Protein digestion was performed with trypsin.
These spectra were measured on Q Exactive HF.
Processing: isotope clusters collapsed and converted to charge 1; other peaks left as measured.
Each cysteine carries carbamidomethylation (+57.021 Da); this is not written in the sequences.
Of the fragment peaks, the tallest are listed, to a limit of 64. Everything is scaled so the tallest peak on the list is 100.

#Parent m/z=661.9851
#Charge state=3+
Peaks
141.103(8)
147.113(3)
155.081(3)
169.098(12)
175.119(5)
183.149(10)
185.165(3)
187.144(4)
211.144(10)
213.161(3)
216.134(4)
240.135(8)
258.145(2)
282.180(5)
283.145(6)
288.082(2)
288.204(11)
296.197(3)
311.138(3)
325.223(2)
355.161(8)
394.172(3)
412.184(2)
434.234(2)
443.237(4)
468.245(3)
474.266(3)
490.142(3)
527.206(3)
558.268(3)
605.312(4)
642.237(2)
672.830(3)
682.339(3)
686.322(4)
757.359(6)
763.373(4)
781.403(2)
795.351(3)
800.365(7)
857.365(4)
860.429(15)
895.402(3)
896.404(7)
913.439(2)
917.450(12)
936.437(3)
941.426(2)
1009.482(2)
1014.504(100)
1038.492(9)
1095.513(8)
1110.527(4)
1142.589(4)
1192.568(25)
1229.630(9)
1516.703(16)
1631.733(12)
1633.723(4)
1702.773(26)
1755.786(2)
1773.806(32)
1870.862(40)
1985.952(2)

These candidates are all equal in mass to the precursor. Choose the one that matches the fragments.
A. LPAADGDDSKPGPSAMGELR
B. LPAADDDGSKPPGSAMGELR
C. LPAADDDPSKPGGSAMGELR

Pick A, LPAADGDDSKPGPSAMGELR. How many b and y ions match? 19 for A, 17 for B and 14 for C.

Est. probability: 99%
Assigned peaks:
* 141.103 = int PA-CO
* 155.081 = int PG
* 169.098 = int PA
* 175.119 = y1
* 183.149 = a2
* 211.144 = b2
* 216.134 = int SK
* 240.135 = int PAA
* 282.180 = b3
* 288.082 = int DGD
* 288.204 = y2
* 355.161 = int PAAD
* 412.184 = int PAADG
* 468.245 = b5
* 474.266 = y4
* 527.206 = int PAADGD
* 605.312 = y5
* 672.830 = y13^2
* 763.373 = y7
* 860.429 = y8
* 917.450 = y9
* 1014.504 = y10
* 1142.589 = y11
* 1229.630 = y12
* 1516.703 = y15
* 1631.733 = y16
* 1702.773 = y17
* 1755.786 = y18-H2O
* 1773.806 = y18
* 1870.862 = y19